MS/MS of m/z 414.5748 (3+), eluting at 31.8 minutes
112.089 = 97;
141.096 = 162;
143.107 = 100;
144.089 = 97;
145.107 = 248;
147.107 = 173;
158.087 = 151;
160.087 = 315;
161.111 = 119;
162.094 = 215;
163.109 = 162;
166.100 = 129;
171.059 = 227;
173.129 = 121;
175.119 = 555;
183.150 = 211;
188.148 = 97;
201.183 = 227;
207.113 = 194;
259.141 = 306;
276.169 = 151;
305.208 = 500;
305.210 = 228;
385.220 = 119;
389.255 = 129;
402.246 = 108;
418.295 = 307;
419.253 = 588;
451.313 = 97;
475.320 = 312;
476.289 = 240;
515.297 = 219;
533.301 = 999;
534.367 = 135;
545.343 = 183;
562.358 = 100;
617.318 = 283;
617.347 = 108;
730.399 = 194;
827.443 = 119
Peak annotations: [(175.119, "y1"), (276.169, "y2"), (389.255, "y3"), (476.289, "y4"), (533.301, "y5"), (418.295, "b1"), (475.320, "b2"), (562.358, "b3"), (259.141, "y2-NH3"), (515.297, "y5-H2O"), (534.367, "a3"), (112.089, "imm(R-NH3)")]
Sequence: (+304.21)-LGSFGSITR
ID confidence: 0.99
Could also be: n/a
PTMs: an iTRAQ 8-plex tag on the N-terminus | Precursor mass error: -4.6 ppm | Share of listed intensity explained: 39% | Cleavages seen: 8 of 8 | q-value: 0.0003 | Measured neutral mass: 1240.703 Da

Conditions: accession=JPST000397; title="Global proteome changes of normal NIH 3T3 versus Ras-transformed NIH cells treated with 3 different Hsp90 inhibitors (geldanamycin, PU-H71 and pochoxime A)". This sample is of Mus musculus origin. Recorded for this sample: material: cultured fibroblast cells; time: 24 h treatment; medium: DMEM with 10% fetal bovine serum; mixed in run: normal NIH-3T3 and Ras-transformed NIH-3T3 cells treated with vehicle (DMSO), geldanamycin, PU-H71 or pochoxime A. Digest: trypsin. Instrument = TripleTOF 5600.